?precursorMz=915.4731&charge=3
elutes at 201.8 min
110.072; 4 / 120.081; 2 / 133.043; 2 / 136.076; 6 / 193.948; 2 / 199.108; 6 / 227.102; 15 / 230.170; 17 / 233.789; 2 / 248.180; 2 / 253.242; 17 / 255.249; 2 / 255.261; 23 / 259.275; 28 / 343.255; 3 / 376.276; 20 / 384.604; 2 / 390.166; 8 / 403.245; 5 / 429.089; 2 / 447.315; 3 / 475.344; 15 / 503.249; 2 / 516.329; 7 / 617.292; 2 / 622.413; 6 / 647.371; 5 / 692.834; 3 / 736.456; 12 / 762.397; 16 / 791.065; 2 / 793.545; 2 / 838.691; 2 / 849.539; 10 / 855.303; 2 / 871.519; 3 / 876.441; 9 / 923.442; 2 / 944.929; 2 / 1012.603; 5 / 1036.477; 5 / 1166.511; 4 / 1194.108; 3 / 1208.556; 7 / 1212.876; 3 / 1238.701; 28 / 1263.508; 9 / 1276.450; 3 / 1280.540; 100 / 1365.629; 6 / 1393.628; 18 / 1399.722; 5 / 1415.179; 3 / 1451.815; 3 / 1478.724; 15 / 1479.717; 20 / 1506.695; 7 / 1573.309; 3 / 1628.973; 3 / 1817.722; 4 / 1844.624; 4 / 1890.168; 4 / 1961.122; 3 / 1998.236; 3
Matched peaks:
y(1): 376.276
y(2): 475.344
y(3): 622.413
y(4): 736.456
y(5): 849.539
y(6): 1012.603
y(8): 1238.701
b(3): 403.245
b(4): 516.329
b(5): 647.371
b(6): 762.397
b(7): 876.441
b(8): 1036.477
b(10): 1280.540
b(11): 1393.628
b(12): 1506.695
b(2)-NH3^2: 120.081
b(10)-NH3: 1263.508
a(11): 1365.629
internal-PE-CO: 199.108
internal-PE: 227.102
internal-PEY: 390.166
internal-IPEY: 503.249
internal-PEYLN: 617.292
C(cam) immonium: 133.043
Y immonium: 136.076
intact tag: 230.170
Plausible peptides: {"RVFIMDNC(+57.02)EDLIPEYLNFVK(+229.16)": "99%"}
Monoisotopic mass: 2743.3916 Da
Matched intensity: 63%
Precursor neutral mass: 2743.397 Da
Residues the ladder does not order: R1-F3, E9-D10, P13-E14

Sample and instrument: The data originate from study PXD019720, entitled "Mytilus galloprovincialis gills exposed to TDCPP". The biological material was derived from Mytilus galloprovincialis. Recorded for this sample: run type: fraction series; material: gills; mixed conditions: control, solvent control (acetone) and TDCPP 10 µg/L at 7 and 28 days; extract: high pH reversed-phase peptide fraction; fraction: fraction 5. Digested with trypsin. The mass spectrometer used for acquisition was LTQ Orbitrap Elite.